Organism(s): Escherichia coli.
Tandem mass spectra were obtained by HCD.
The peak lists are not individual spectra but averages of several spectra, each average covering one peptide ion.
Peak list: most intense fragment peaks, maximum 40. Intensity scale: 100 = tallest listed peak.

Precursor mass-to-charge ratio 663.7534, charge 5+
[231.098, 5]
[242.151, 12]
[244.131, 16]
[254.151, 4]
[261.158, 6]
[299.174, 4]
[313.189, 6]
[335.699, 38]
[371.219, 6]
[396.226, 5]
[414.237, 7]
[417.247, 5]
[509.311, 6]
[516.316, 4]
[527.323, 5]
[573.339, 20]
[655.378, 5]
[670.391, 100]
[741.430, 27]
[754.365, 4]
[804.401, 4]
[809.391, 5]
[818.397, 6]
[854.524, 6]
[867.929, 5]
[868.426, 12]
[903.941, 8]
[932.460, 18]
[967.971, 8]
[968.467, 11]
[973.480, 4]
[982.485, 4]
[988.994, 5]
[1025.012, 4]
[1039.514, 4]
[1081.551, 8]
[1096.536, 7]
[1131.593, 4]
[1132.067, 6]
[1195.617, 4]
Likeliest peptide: VVNTLGAPIDGKGPLDHDGFSAVEAIAPGVIER - probable
Chemical formula: C147H236N40O47; Protein match: ATP synthase subunit alpha (atpA, P0ABB0); Organism: Escherichia coli
Identified fragments:
  670.39 y6
  335.70 y6++
  741.43 y7
  573.34 y5
  242.15 LGA internal
  1081.55 b22++
  414.24 b4
  371.22 y7++
  313.19 b3
  509.31 b5-H2O
  417.25 y3
  527.32 b5
  396.23 b4-H2O
  655.38 b7
  254.15 PGV internal
  516.32 y4
  1195.62 b24++